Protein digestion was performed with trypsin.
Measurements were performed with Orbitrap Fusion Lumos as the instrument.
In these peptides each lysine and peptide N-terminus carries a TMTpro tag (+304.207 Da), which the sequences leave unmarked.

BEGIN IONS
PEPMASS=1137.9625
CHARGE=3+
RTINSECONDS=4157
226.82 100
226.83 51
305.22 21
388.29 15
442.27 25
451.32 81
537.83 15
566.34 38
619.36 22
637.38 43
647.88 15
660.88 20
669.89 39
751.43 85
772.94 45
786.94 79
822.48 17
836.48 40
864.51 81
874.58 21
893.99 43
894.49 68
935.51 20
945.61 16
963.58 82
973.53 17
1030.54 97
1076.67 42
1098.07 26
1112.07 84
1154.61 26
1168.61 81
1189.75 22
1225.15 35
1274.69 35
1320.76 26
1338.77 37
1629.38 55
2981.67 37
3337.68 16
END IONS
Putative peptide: HKAEYTPHVDTGDYIIVLNADK, 99%
Modified residues: only the fixed ones; Share of listed intensity explained: 76%; Bonds covered: 18 of 21; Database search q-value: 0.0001; Observed mass: 3410.866 Da
Peak annotations:
451.32,y1
566.34,y2
637.38,y3
751.43,y4
864.51,y5
963.58,y6
1076.67,y7
1189.75,y8
442.27,b1
874.58,b2
945.61,b3
537.83,b4++
619.36,b5++
1338.77,b6
669.89,b6++
786.94,b8++
836.48,b9++
893.99,b10++
1030.54,b13++
1112.07,b14++
1168.61,b15++
1225.15,b16++
1274.69,b17++
1320.76,b6-H2O
660.88,b6-H2O++
935.51,b11-H2O++
305.22,whole tag
894.49,b10++ isotope